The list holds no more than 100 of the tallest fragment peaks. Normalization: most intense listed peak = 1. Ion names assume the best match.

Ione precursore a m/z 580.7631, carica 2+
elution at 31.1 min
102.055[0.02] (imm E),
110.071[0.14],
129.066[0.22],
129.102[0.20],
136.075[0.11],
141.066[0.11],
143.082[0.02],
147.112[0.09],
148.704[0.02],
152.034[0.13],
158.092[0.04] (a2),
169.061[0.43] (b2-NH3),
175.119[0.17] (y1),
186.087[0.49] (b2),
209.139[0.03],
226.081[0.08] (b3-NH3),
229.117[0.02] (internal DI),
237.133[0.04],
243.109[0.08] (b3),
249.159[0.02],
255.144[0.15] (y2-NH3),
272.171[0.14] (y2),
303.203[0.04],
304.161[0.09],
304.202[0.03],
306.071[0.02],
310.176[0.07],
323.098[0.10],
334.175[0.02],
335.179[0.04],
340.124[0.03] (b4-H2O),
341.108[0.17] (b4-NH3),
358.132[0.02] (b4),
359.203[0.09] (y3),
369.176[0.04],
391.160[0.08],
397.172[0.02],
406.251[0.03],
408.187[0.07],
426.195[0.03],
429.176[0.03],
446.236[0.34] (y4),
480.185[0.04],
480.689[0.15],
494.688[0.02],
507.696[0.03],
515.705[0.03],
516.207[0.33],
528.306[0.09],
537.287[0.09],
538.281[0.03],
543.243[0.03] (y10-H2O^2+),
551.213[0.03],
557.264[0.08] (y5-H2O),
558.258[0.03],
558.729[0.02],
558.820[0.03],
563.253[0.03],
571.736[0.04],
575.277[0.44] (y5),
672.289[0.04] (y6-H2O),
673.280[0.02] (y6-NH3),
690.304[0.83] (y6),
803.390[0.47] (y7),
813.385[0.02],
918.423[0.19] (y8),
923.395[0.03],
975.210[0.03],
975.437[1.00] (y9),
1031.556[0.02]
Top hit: GQGDIDESSPR, 0.99
Mods: none
Molecular formula: C45H73N15O21
Share of listed intensity explained: 64%
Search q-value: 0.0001
Observed mass: 1159.512 Da
Residues the ladder does not order: G1-Q2

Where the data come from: Digestion was done with trypsin. Spectra were acquired on Q Exactive.